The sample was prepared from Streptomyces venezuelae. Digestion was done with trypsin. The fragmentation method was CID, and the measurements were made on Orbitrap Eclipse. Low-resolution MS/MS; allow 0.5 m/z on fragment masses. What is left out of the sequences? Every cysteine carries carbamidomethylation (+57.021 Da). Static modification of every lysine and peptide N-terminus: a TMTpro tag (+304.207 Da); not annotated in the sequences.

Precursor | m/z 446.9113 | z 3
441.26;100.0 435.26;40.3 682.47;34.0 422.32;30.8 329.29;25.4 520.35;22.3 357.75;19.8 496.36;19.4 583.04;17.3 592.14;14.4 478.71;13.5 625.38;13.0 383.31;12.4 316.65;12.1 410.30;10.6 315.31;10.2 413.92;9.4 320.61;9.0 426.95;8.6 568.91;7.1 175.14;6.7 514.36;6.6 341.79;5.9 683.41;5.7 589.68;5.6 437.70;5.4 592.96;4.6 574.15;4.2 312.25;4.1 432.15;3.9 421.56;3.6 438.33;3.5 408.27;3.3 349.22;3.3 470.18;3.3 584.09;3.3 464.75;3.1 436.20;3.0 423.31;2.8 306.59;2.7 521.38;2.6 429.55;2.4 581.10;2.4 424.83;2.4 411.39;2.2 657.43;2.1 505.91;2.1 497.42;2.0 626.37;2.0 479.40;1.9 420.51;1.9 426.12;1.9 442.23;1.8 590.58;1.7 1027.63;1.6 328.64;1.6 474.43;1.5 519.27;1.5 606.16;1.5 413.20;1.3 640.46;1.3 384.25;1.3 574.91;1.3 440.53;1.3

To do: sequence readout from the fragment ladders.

Precursor: m/z 446.9113; charge: 3+; neutral mass: 1337.712 Da.

y series, C-terminal end first, starting from the mass of water plus a proton (19.018):
y1 175.14: +156.12 = R
y2 312.25: +137.11 = H
y3 383.31: +71.06 = A
y4 496.36: +113.05 = L/I
y5 625.38: +129.02 = E
y6 682.47: +57.09 = G
The last y ion falls 656.25 short of MH+, which corresponds to a gap, left open

Reading the b ions from the N-terminus, with a proton (1.007) as the start:
b2 520.35: +519.34 = tentatively N + T, or Q + S, after taking off the terminal +304.21, order unknown
b3 657.43: +137.08 = H
b? 1027.63: +370.20 = a gap, left open
Gap from the last b ion to MH+ - H2O: 293.08 = tentatively H + R, order unknown

Result: (519.34 Da)HGELAHR, incomplete where a mass is shown. Each L may be isoleucine.

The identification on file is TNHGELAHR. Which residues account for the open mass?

519.34 = [+304.2071]-TN (calculated 519.298)
Total: 1337.712 Da calculated, 1337.712 Da from the precursor.

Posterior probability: 0.99
Marked peaks: 441.26 is precursor-18^3 | 682.47 is y6 | 422.32 is b5^2 | 329.29 is b3^2 | 520.35 is b2 | 357.75 is b4^2 | 496.36 is y4 | 583.04 is b8^2 | 478.71 is b6^2 | 625.38 is y5 | 383.31 is y3 | 410.30 is y7^2 | 175.14 is y1 | 514.36 is b7^2 | 341.79 is y6^2 | 683.41 is y6 13C | 312.25 is y2 | 521.38 is b2 13C | 657.43 is b3 | 497.42 is y4 13C | 626.37 is y5 13C | 1027.63 is b7 | 384.25 is y3 13C